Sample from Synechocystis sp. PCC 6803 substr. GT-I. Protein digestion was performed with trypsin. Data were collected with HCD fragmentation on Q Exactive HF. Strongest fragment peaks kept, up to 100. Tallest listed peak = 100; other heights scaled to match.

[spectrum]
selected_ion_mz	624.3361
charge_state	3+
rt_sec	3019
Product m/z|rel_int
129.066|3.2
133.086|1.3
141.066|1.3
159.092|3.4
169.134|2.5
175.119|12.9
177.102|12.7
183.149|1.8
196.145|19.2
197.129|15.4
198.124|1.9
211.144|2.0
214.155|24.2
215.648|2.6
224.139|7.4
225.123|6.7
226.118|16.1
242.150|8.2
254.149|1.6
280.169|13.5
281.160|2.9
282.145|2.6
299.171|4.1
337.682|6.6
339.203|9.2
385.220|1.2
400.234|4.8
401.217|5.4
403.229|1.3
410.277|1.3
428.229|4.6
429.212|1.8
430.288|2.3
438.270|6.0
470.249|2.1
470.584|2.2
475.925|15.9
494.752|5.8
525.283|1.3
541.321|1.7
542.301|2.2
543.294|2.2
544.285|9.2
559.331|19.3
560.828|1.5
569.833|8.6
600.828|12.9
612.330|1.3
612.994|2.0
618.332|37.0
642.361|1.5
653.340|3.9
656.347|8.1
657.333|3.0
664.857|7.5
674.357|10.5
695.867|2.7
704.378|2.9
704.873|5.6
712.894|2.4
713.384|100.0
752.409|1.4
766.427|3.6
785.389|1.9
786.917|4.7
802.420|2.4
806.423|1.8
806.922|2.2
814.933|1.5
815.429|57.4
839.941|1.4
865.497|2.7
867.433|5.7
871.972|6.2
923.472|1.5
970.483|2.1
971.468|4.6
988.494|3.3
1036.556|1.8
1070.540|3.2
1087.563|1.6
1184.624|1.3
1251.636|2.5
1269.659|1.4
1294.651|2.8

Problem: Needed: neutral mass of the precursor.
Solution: Result 1869.986 Da; calc: (m/z − 1.00728) × 3.

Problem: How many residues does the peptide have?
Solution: Length: 15 residues.

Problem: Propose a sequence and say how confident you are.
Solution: QLGFPQIVWQN(deam)EVRR 99%

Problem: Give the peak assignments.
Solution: 175.119: y1 +R | 430.288: y3 +VR | 215.648: y3²⁺ | 559.331: y4 +E | 280.169: y4²⁺ | 674.357: y5 +N(deam) | 337.682: y5²⁺ | 802.420: y6 +Q | 988.494: y7 +W | 494.752: y7²⁺ | 1087.563: y8 +V | 544.285: y8²⁺ | 600.828: y9²⁺ +I | 664.857: y10²⁺ +Q | 713.384: y11²⁺ +P | 786.917: y12²⁺ +F | 815.429: y13²⁺ +G | 871.972: y14²⁺ +L | 242.150: b2 +QL | 299.171: b3 +G | 543.294: b5 +FP | 541.321: y4-H2O | 542.301: y4-NH3 | 656.347: y5-H2O | 657.333: y5-NH3 | 785.389: y6-NH3 | 970.483: y7-H2O | 971.468: y7-NH3 | 1070.540: y8-NH3 | 704.378: y11-H2O²⁺ | 704.873: y11-NH3²⁺ | 806.423: y13-H2O²⁺ | 806.922: y13-NH3²⁺ | 224.139: b2-H2O | 225.123: b2-NH3 | 281.160: b3-H2O | 282.145: b3-NH3 | 428.229: b4-H2O | 429.212: b4-NH3 | 525.283: b5-H2O | 653.340: b6-H2O | 766.427: b7-H2O | 865.497: b8-H2O | 1294.651: b11-H2O | 839.941: b14-H2O²⁺ | 214.155: a2 | 618.332: precursor-H2O³⁺ | 198.124: int PQ-CO | 226.118: int PQ | 339.203: int PQI | 385.220: int EVR | 438.270: int PQIV | 752.409: int PQIVWQ | 159.092: imm W